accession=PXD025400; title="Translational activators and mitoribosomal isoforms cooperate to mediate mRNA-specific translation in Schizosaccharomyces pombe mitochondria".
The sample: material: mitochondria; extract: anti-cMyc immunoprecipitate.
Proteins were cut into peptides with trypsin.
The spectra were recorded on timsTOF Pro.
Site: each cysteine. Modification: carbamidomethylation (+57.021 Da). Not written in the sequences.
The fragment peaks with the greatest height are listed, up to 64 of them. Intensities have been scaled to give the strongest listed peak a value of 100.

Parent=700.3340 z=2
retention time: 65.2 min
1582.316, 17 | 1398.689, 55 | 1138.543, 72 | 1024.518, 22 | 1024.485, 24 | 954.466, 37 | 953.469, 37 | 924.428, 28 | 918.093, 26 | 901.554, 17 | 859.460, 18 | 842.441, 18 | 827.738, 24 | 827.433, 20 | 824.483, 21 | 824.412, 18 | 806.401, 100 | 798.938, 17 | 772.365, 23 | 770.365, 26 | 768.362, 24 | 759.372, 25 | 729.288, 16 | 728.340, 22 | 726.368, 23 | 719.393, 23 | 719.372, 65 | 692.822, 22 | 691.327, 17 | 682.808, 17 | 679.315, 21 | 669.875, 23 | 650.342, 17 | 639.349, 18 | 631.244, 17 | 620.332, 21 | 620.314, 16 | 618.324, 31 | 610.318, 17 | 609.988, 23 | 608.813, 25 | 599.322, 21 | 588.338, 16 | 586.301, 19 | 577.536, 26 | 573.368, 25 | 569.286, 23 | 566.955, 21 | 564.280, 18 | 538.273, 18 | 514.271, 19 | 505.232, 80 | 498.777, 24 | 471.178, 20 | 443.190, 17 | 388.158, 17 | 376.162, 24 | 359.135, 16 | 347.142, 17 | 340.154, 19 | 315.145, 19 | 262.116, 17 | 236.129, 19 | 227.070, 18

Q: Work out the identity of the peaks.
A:
505.23,y4
618.32,y5 +L
719.37,y6 +T
806.40,y7 +S
953.47,y8 +F
1024.52,y9 +A
1138.54,y10 +N
262.12,b2 +NF
376.16,b3 +N
359.14,b3-NH3
691.33,precursor-H2O^2
954.47,y8 M+1

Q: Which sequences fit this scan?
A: NFNAFSTLSNER
Estimated confidence: confident

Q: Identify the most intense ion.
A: The signal at m/z 806.401 corresponds to y7, namely the last 7 residues (STLSNER), charge 1+.

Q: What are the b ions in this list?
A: b2 and b3.

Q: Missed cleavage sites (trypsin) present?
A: None were missed.

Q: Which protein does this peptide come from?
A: Large ribosomal subunit protein eL13 (rpl13, O74175), residues 172 to 183.